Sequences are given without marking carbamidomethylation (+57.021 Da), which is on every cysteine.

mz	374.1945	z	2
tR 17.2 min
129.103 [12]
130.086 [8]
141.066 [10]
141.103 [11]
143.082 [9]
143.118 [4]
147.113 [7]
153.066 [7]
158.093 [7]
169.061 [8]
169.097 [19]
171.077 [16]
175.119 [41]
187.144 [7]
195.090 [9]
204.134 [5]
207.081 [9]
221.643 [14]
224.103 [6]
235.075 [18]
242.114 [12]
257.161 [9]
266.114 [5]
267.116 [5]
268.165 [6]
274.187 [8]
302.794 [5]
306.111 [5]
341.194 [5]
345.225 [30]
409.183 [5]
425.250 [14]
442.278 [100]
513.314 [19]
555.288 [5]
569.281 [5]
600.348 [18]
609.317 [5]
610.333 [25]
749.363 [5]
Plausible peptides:
#1 M(+15.99)SAPAVR | very strong
Chemical formula: C30H54N10O10S
Calculated mass: 746.3745 Da
Precursor mass error: -0.1 ppm
Backbone bonds with an ion: 6 of 6
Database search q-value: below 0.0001
Protein's organism: Proteus mirabilis
Marked peaks: {"y4": 442.278, "y1": 175.119, "y3": 345.225, "internal-AP": 169.097, "y5": 513.314, "y6": 600.348, "b2": 235.075, "b2-CH4SO": 171.077, "y4-NH3": 425.250, "y4++": 221.643, "b3-CH4SO": 242.114, "internal-AP-CO": 141.103, "y5++": 257.161, "a2": 207.081, "y2": 274.187, "y1-NH3": 158.093, "internal-PAV": 268.165, "b3": 306.111}

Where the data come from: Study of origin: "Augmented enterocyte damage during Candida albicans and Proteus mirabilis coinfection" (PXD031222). Species in the dataset: Candida albicans and Proteus mirabilis HI4320. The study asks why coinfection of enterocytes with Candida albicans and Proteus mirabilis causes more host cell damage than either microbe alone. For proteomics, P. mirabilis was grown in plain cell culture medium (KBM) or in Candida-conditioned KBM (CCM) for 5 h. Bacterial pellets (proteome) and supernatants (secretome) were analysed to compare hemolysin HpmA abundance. The sample: strain: HI4320; medium: KBM cell culture medium; treatment: none (unconditioned medium); time: 5 h. Peptides were generated by digestion with trypsin. Data were collected on Q Exactive HF.